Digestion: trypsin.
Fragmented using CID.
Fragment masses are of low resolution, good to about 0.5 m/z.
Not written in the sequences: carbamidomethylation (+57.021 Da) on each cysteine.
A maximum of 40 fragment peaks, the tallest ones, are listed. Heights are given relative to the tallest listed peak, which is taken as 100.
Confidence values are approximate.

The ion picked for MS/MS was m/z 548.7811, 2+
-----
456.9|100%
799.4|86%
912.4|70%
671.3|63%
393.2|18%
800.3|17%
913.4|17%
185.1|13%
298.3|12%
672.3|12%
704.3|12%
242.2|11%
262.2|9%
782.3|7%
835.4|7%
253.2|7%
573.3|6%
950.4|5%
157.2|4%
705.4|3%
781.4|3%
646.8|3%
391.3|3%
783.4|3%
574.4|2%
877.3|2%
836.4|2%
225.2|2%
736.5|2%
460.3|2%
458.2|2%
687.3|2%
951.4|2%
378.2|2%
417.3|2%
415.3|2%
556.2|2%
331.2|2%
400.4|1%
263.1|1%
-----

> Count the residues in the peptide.
Residue count: 9.

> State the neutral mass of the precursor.
1095.548 Da, from (m/z − 1.00728) × 2.

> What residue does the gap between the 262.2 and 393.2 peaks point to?
The residue matching the gap of 131.0 is methionine (M), residue mass 131.0.

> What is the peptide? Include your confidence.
{"ALIQFMMDK": "99%"}

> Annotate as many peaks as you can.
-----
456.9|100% y7(2+)
799.4|86% y6
912.4|70% y7
671.3|63% y5
393.2|18% y3
800.3|17% y6 isotope
913.4|17% y7 isotope
185.1|13% b2
298.3|12% b3
672.3|12% y5 isotope
704.3|12% b6
242.2|11% unknown
262.2|9% y2
782.3|7% y6-17
835.4|7% b7
253.2|7% unknown
573.3|6% b5
950.4|5% b8
157.2|4% a2
705.4|3% b6 isotope
781.4|3% y6-18
646.8|3% unknown
391.3|3% y6-18(2+)
783.4|3% y6-17 isotope
574.4|2% b5 isotope
877.3|2% unknown
836.4|2% b7 isotope
225.2|2% unknown
736.5|2% unknown
460.3|2% unknown
458.2|2% unknown
687.3|2% unknown
951.4|2% b8 isotope
378.2|2% unknown
417.3|2% unknown
415.3|2% unknown
556.2|2% unknown
331.2|2% unknown
400.4|1% unknown
263.1|1% unknown
-----

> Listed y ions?
y2, y3, y5, y6 and y7.

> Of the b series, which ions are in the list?
b2, b3, b5, b6, b7 and b8.